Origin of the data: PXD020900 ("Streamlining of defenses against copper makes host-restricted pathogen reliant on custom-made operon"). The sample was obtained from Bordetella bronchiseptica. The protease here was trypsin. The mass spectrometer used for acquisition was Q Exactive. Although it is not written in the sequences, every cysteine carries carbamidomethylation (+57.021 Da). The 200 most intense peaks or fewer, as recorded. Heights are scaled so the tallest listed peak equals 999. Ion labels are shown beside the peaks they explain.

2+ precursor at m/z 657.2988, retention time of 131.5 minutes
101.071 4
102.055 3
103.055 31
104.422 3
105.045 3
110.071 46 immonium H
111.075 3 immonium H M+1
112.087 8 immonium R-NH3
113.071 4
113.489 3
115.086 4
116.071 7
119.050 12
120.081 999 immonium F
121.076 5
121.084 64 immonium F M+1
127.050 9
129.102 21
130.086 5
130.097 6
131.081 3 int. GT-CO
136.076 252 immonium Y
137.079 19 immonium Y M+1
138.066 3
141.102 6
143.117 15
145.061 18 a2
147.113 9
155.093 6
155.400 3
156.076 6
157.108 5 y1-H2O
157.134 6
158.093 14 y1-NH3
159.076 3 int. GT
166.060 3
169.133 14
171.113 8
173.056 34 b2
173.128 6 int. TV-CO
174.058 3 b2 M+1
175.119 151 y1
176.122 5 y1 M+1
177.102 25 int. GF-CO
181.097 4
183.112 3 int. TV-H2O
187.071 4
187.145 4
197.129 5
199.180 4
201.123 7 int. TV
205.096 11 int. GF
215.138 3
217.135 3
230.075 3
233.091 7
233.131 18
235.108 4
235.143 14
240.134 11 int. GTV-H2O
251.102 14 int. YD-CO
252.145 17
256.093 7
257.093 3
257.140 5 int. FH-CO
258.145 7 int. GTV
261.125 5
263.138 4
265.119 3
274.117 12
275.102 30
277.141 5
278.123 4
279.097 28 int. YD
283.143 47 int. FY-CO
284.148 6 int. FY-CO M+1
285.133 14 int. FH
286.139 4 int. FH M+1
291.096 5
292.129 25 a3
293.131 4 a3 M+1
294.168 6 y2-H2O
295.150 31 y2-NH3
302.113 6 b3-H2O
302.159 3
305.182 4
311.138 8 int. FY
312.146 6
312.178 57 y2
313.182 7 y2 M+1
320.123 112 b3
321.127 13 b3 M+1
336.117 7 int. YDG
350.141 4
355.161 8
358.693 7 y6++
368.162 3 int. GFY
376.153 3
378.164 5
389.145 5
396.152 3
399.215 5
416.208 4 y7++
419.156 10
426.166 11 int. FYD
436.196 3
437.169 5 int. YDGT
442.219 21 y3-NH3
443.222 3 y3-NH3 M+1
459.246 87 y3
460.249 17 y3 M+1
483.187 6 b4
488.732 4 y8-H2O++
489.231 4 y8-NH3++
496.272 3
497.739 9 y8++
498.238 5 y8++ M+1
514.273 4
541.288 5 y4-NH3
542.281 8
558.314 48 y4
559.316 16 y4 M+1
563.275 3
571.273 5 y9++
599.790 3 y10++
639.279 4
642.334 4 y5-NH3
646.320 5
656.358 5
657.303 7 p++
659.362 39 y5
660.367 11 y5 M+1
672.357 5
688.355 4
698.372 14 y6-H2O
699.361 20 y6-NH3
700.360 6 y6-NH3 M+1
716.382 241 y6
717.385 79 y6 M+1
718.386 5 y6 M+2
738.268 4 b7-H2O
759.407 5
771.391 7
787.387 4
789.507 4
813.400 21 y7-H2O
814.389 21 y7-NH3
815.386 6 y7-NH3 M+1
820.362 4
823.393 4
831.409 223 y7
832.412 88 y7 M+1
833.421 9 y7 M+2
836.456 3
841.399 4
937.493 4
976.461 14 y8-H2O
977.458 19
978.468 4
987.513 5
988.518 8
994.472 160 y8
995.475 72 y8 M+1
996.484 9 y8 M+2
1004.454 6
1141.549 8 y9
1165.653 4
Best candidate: DGFYDGTVFHR
ID confidence: 99%
PTMs: none
Formula: C60H80N16O18
Calculated mass: 1312.5836 Da
Source protein: Peptidyl-prolyl cis-trans isomerase (L490_1506, A0ABR4RAL3)
Position in protein: 82-92